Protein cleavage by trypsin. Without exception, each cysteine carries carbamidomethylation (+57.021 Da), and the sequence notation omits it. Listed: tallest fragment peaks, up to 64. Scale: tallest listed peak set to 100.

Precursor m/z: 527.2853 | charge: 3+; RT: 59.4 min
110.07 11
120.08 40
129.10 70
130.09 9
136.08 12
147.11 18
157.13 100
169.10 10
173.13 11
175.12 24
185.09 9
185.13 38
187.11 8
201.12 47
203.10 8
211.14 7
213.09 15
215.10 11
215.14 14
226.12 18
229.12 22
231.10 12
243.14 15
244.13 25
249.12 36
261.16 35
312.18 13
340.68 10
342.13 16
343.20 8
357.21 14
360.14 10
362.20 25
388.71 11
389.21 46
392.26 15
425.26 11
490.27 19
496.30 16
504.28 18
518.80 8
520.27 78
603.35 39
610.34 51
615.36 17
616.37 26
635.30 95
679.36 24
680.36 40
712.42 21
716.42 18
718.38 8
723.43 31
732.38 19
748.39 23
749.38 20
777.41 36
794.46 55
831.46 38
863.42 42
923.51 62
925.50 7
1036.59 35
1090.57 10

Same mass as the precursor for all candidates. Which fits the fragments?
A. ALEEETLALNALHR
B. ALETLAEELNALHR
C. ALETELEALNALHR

Candidate C: ALETELEALNALHR.

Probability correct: 99%
Peak labels:
157.13 a2+
923.51 y8+
794.46 y7+
610.34 y5+
185.13 b2+
1036.59 y9+
723.43 y6+
175.12 y1+
496.30 y4+
342.13 internal-ETE-H2O
312.18 y2+
425.26 y3+
110.07 Imm-H
360.14 internal-ETE
518.80 y9++
Looks chimeric with: VDKFLIDLDGTTNK, 3+, precursor 526.95. Ions: y1+ 147.11, b2+ 215.10, y2+ 261.16, b3+ 343.20, y3+ 362.20, b4+ 490.27, y5+ 520.27, b5+ 603.35, y6+ 635.30, y7+ 748.39, b7+ 831.46